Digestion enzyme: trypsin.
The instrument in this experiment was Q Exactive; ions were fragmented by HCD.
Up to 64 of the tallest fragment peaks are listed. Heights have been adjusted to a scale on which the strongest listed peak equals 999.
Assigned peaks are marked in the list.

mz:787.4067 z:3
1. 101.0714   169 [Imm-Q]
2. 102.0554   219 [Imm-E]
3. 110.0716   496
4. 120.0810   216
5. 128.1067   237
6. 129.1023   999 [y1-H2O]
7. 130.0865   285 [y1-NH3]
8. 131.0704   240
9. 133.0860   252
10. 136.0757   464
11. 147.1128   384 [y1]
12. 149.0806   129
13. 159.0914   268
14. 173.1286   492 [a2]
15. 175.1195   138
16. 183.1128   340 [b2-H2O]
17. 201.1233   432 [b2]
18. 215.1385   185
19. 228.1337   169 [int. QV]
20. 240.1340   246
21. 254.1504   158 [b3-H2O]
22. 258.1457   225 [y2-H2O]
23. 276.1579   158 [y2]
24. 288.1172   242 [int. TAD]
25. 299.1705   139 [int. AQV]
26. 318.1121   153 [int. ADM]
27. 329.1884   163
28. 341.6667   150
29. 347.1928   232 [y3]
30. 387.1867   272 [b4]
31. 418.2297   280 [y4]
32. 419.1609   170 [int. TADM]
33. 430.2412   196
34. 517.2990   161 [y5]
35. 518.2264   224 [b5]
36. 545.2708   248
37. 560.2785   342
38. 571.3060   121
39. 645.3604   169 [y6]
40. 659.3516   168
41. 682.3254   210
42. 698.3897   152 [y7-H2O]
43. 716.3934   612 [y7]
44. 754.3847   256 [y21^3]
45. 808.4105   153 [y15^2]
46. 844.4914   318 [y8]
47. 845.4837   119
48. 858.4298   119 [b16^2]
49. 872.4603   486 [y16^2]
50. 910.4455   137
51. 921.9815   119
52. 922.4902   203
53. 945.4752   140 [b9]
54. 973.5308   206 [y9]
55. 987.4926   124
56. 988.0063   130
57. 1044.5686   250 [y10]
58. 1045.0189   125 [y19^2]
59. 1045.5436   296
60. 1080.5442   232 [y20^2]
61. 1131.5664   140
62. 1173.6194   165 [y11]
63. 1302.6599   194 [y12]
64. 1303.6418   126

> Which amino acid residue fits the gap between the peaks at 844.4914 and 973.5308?
Gap: 129.0394 | Match: glutamate (E) | Residue mass: 129.0426

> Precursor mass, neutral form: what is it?
Multiplying (m/z − 1.00728) by 3 gives a neutral mass of 2359.198 Da.

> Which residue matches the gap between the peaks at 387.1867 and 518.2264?
It works out to 131.0397, which fits methionine (M) (residue mass 131.0405).

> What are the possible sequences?
1) VTADMVKEALEEAEKAQVAAEK (confident)